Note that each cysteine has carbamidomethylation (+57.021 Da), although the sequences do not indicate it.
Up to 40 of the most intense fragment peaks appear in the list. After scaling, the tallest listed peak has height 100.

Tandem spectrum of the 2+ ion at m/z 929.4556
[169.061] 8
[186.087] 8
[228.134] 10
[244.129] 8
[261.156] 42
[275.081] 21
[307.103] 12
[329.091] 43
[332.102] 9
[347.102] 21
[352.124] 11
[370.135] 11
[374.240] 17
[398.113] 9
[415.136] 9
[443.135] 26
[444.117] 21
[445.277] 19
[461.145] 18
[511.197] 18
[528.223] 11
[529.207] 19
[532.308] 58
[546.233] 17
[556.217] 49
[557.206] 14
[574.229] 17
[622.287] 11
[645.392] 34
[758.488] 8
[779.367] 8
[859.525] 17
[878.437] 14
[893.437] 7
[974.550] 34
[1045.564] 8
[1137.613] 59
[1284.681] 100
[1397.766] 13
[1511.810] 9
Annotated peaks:
b2-H2O 169.061
internal-NI 228.134
y2-NH3 244.129
y2 261.156
internal-CN 275.081
b3-H2O 329.091
internal-GCN 332.102
b3 347.102
y3 374.240
b4-H2O 443.135
b4-NH3 444.117
y4 445.277
b4 461.145
y5 532.308
a5 546.233
b5-H2O 556.217
b5-NH3 557.206
b5 574.229
y6 645.392
y8 859.525
y9 974.550
y10 1137.613
y11 1284.681
y12 1397.766
y13 1511.810
Shortlist:
#1 EGCNIFYDTIISAINK [0.99]
Modified residues: only the fixed ones
Chemical formula: C82H128N20O27S
Theoretical neutral mass: 1856.8979 Da
Protein match: Ras GTPase activating protein, putative (EHI_035800, C4LY07)
Organism: Entamoeba histolytica
Order not fixed by the main ion series: E1-C3, T9-I10, N15-K16

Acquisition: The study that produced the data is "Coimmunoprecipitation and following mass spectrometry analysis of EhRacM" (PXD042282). The sample under study is from Entamoeba histolytica HM-1:IMSS. The study asks which proteins bind the Rho small GTPase EhRacM, a negative regulator of macropinocytosis in Entamoeba histolytica. HA-tagged EhRacM and an empty HA vector (mock) were expressed in trophozoites, crosslinked, and immunoprecipitated with anti-HA. Three independent co-IP pairs were analysed by shotgun proteomics. enzyme=trypsin. For these measurements the instrument was Orbitrap Fusion Lumos.